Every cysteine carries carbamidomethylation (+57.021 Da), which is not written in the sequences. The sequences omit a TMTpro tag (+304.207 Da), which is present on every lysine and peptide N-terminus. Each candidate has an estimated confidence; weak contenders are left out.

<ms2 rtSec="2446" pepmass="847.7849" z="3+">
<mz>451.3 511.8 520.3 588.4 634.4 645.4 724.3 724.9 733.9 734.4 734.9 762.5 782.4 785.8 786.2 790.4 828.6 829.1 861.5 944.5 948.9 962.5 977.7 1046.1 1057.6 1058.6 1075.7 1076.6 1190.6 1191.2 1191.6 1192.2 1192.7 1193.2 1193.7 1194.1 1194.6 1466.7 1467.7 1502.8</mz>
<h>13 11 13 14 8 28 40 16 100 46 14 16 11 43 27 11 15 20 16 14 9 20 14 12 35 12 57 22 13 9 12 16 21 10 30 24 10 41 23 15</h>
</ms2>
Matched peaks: 451.3 -> y1 +K; 588.4 -> y2 +H; 645.4 -> y3 +G; 782.4 -> y4 +H; 1466.7 -> y10; 733.9 -> y10(2+); 790.4 -> y11(2+) +I; 520.3 -> b2 +SQ; 634.4 -> b3 +N; 762.5 -> b4 +Q; 861.5 -> b5 +V; 962.5 -> b6 +T; 1502.8 -> b11; 948.9 -> b14(2+) +QEH; 977.7 -> b15(2+) +G; 1046.1 -> b16(2+) +H; 724.9 -> y10-18(2+); 944.5 -> b6-18; 1057.6 -> b7-18; 1075.7 -> b7 or y16(2+); 1467.7 -> y10+i
Proposed sequence: SQNQVTIPSQDQEHGHK
Estimated confidence: 99%
Modified residues: only the fixed ones; Calculated mass: 2540.3229 Da; Precursor mass error: +3.9 ppm; Explained intensity: 55%; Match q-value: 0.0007; Precursor neutral mass: 2540.333 Da; Residues the ladder does not order: S1-Q2, P8-D11, Q12-E13

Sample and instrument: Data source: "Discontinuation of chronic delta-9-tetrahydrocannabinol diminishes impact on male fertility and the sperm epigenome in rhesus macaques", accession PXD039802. In terms of species, the sample is from Macaca mulatta. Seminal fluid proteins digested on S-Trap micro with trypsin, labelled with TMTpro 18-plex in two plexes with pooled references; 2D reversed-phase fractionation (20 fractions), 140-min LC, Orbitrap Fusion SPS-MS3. Digested with trypsin. MS/MS acquired on Orbitrap Fusion. The fragment scans are low resolution (about ±0.5 m/z).